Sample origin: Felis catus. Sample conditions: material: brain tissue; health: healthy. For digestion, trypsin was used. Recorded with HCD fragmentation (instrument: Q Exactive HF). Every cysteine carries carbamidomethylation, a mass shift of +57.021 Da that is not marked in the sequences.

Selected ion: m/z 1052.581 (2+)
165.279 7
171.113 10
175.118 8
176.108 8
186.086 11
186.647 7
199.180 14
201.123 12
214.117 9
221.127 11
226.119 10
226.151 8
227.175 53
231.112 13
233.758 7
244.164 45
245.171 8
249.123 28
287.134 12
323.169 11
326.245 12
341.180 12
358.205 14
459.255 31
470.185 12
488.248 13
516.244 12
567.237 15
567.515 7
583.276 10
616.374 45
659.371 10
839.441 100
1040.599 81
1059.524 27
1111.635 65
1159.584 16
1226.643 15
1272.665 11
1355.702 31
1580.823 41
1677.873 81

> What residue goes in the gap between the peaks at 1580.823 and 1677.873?
The gap amounts to 97.050; the matching residue is proline (P) at residue mass 97.053.

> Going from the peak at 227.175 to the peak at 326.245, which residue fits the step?
The residue matching the gap of 99.070 is valine (V), residue mass 99.068.

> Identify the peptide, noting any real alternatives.
1) ILVTPPQEDAPLVDITNIR | 99%

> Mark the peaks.
ion	m/z
y1	175.12
a2	199.18
VT internal	201.12
PQ internal	226.12
b2	227.18
PPQ internal	323.17
b3	326.25
PQED internal	470.19
PPQED internal	567.24
y5	616.37
y15^2	839.44
y9	1040.60
y10	1111.64
y12	1355.70
y14	1580.82
y15	1677.87

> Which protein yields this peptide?
Transketolase (TKT, A0ABI7YVR3), residues 347 to 365.

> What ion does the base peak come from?
The signal at m/z 839.441 is annotated y15^2: the last 15 residues (PPQEDAPLVDITNIR), charge 2+.

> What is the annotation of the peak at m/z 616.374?
m/z 616.374, ion y5, the last 5 residues (ITNIR), charge 1+.

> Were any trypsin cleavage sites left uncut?
No, none.